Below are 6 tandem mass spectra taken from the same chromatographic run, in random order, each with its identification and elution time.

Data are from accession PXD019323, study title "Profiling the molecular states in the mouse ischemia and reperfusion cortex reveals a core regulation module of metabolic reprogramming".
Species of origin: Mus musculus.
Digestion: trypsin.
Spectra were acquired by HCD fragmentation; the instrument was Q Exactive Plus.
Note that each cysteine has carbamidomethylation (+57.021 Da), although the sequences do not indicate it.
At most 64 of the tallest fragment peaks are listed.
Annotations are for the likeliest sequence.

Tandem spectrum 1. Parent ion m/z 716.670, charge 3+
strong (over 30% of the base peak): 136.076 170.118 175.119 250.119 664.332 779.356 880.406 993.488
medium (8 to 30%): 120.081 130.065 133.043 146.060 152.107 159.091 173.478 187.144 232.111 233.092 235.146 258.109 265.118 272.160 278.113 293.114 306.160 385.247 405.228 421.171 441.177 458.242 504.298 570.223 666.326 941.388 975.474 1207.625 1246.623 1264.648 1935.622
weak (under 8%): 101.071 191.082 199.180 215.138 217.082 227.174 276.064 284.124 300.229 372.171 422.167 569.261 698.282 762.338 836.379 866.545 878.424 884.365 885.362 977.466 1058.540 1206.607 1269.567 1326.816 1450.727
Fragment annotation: 101.071 -> immonium Q, 133.043 -> immonium C(cam), 136.076 -> immonium Y, 159.091 -> immonium W, 175.119 -> y1, 187.144 -> internal LT-CO, 215.138 -> internal LT, 217.082 -> internal TD, 250.119 -> a2, 258.109 -> internal EQ, 265.118 -> internal YE-CO, 272.160 -> internal GK[hydroxyisobutyryl], 276.064 -> internal DC, 278.113 -> b2, 293.114 -> internal YE, 306.160 -> y2, 372.171 -> internal QWG, 385.247 -> internal GK[hydroxyisobutyryl]L, 405.228 -> y3, 421.171 -> internal YEQ, 441.177 -> b3, 458.242 -> internal WGK[hydroxyisobutyryl], 504.298 -> y4, 569.261 -> b8-H2O^2, 570.223 -> b4, 664.332 -> y5, 698.282 -> b5, 762.338 -> y6-NH3, 779.356 -> y6, 880.406 -> y7, 884.365 -> b6, 941.388 -> b7, 975.474 -> y8-H2O, 993.488 -> y8, 1207.625 -> y9, 1246.623 -> y10-H2O, 1264.648 -> y10, 1450.727 -> y11
Leading candidate: NYYEQWGK[hydroxyisobutyryl]LTDCVVMR
Match confidence: highly likely, 90%
Other possibilities: none close
tR = 40.3 min

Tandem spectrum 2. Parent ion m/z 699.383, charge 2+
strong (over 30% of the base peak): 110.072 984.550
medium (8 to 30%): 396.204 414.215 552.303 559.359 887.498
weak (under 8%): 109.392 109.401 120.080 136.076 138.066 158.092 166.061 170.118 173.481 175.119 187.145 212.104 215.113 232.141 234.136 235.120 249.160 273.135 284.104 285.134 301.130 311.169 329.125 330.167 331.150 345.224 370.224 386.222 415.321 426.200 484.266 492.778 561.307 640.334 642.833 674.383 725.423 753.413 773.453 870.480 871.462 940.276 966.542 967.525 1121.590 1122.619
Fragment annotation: 110.072 -> immonium H, 136.076 -> immonium Y, 158.092 -> y1-NH3, 175.119 -> y1, 212.104 -> internal PN, 215.113 -> y2-NH3, 232.141 -> y2, 235.120 -> internal HP, 249.160 -> a2, 273.135 -> internal YH-CO, 301.130 -> internal YH, 311.169 -> internal PNV, 330.167 -> internal DK[hydroxyisobutyryl], 345.224 -> y3, 386.222 -> a3, 396.204 -> b3-H2O, 414.215 -> b3, 426.200 -> internal PNVD, 484.266 -> y8-NH3^2, 492.778 -> y8^2, 552.303 -> y9-H2O^2, 559.359 -> y4, 561.307 -> y9^2, 640.334 -> internal PNVDK[hydroxyisobutyryl], 642.833 -> y10^2, 674.383 -> y5, 753.413 -> internal PNVDK[hydroxyisobutyryl]L, 773.453 -> y6, 887.498 -> y7, 966.542 -> y8-H2O, 967.525 -> y8-NH3, 984.550 -> y8
Leading candidate: IYHPNVDK[hydroxyisobutyryl]LGR
Match confidence: highly likely, 90%
Other possibilities: none close
tR = 19.5 min

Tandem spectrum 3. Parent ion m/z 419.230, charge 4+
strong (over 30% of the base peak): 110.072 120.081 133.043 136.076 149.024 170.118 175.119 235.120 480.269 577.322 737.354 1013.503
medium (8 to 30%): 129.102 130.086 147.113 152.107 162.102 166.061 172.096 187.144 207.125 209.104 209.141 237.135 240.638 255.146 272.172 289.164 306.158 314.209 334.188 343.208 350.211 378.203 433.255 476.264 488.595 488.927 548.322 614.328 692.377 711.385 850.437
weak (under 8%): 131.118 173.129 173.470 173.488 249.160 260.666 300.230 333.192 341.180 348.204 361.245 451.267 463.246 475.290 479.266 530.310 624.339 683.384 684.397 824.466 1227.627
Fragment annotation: 110.072 -> immonium H, 133.043 -> immonium C(cam), 136.076 -> immonium Y, 175.119 -> y1, 207.125 -> internal PH-CO, 209.104 -> internal HA, 209.141 -> internal HV-CO, 235.120 -> internal PH, 237.135 -> internal HV, 240.638 -> y4^2, 255.146 -> y2-NH3, 272.172 -> y2, 289.164 -> y5^2, 306.158 -> internal PHA, 314.209 -> internal VK[hydroxyisobutyryl], 334.188 -> internal PHV, 343.208 -> y3, 348.204 -> b3, 350.211 -> internal K[hydroxyisobutyryl]Y-CO, 378.203 -> internal K[hydroxyisobutyryl]Y, 451.267 -> internal HVK[hydroxyisobutyryl], 463.246 -> y4-NH3, 480.269 -> y4, 488.595 -> y11^3, 488.927 -> y11^3 iso1, 548.322 -> internal PHVK[hydroxyisobutyryl], 577.322 -> y5, 614.328 -> internal HVK[hydroxyisobutyryl]Y, 711.385 -> internal PHVK[hydroxyisobutyryl]Y, 737.354 -> y6, 824.466 -> b6, 850.437 -> y7, 1013.503 -> y8, 1227.627 -> y9
Leading candidate: LPHVK[hydroxyisobutyryl]YICPHAPR
Match confidence: highly likely, 90%
Other possibilities: none close
tR = 20.4 min

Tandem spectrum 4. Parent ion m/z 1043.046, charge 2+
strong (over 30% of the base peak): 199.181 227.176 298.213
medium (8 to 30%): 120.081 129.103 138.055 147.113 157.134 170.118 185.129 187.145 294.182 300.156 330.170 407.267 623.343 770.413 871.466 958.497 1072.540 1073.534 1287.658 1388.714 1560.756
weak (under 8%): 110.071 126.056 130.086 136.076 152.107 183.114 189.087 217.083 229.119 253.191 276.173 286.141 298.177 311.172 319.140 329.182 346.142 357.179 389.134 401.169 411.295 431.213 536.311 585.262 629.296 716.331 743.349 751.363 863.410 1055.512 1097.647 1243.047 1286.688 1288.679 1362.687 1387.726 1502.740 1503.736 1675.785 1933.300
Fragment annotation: 120.081 -> immonium F, 129.103 -> y1-H2O, 130.086 -> y1-NH3, 147.113 -> y1, 157.134 -> internal IA-CO, 185.129 -> internal IA, 189.087 -> internal ST, 199.181 -> a2, 217.083 -> internal DT, 227.176 -> b2, 229.119 -> internal LD, 276.173 -> y2-H2O, 286.141 -> internal LDG, 294.182 -> y2, 298.213 -> b3, 300.156 -> internal ALD, 329.182 -> internal K[hydroxyisobutyryl]N, 330.170 -> internal SEL, 357.179 -> internal ALDG, 389.134 -> internal DGDT, 401.169 -> internal LDGD, 407.267 -> y3, 411.295 -> b4, 431.213 -> internal DTK[hydroxyisobutyryl], 536.311 -> y4, 623.343 -> y5, 743.349 -> y12-NH3^2, 770.413 -> y6, 871.466 -> y7, 958.497 -> y8, 1055.512 -> y9-NH3, 1072.540 -> y9, 1286.688 -> y10, 1387.726 -> y11, 1502.740 -> y12
Leading candidate: IIALDGDTK[hydroxyisobutyryl]NSTFSELFK
Match confidence: highly likely, 90%
Other possibilities: none close
tR = 45.7 min

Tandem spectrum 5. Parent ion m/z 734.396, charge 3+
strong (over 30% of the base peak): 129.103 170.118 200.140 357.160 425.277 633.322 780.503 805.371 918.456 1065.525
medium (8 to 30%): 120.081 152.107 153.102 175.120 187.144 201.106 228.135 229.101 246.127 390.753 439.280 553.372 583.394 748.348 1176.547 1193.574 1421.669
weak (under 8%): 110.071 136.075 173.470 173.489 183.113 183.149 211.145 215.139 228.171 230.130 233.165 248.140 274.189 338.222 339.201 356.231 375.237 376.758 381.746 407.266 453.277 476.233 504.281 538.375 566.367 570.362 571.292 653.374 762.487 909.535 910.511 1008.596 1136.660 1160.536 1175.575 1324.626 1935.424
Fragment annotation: 120.081 -> immonium F, 175.120 -> y1, 183.149 -> internal PI-CO, 200.140 -> a2, 201.106 -> internal PM-CO, 211.145 -> internal PI, 228.135 -> b2, 229.101 -> internal PM, 274.189 -> y2, 338.222 -> b3-H2O, 339.201 -> b3-NH3, 356.231 -> b3, 357.160 -> internal PMQ, 375.237 -> y3, 381.746 -> b6-H2O^2, 390.753 -> b6^2, 425.277 -> internal PIK[hydroxyisobutyryl], 439.280 -> b7^2, 453.277 -> b4, 504.281 -> y4, 538.375 -> a5, 553.372 -> internal KPIK[hydroxyisobutyryl], 566.367 -> b5, 571.292 -> internal K[hydroxyisobutyryl]PMQ, 633.322 -> y5, 653.374 -> internal PIK[hydroxyisobutyryl]PM, 748.348 -> y6, 762.487 -> b6-H2O, 780.503 -> b6, 805.371 -> y7, 918.456 -> y8, 1008.596 -> b8, 1065.525 -> y9, 1136.660 -> b9, 1175.575 -> y10-H2O, 1176.547 -> y10-NH3, 1193.574 -> y10, 1324.626 -> y11, 1421.669 -> y12
Leading candidate: NLKPIK[hydroxyisobutyryl]PMQFLGDEETVR
Match confidence: highly likely, 90%
Other possibilities: none close
tR = 35.9 min

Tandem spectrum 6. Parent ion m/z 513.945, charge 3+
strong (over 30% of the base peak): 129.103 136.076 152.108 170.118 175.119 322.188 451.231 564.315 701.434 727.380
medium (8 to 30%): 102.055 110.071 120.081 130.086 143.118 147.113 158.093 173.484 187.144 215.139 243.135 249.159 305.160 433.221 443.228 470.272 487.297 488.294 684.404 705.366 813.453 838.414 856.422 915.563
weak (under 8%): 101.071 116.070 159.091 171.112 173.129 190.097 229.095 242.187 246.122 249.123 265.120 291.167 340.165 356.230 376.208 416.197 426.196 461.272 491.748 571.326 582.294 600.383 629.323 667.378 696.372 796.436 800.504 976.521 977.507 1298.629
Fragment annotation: 102.055 -> immonium E, 120.081 -> immonium F, 136.076 -> immonium Y, 158.093 -> y1-NH3, 175.119 -> y1, 215.139 -> internal LE-CO, 229.095 -> internal NN, 242.187 -> b2, 243.135 -> internal LE, 305.160 -> y2-NH3, 322.188 -> y2, 356.230 -> b3, 433.221 -> y3-H2O, 443.228 -> internal NNK[hydroxyisobutyryl], 451.231 -> y3, 470.272 -> b4, 564.315 -> y4, 667.378 -> b5-NH3, 684.404 -> b5, 727.380 -> y5, 813.453 -> b6, 838.414 -> y6-H2O, 856.422 -> y6, 1298.629 -> y9
Leading candidate: LKNNK[hydroxyisobutyryl]EYLEFR
Match confidence: highly likely, 90%
Other possibilities: none close
tR = 22.5 min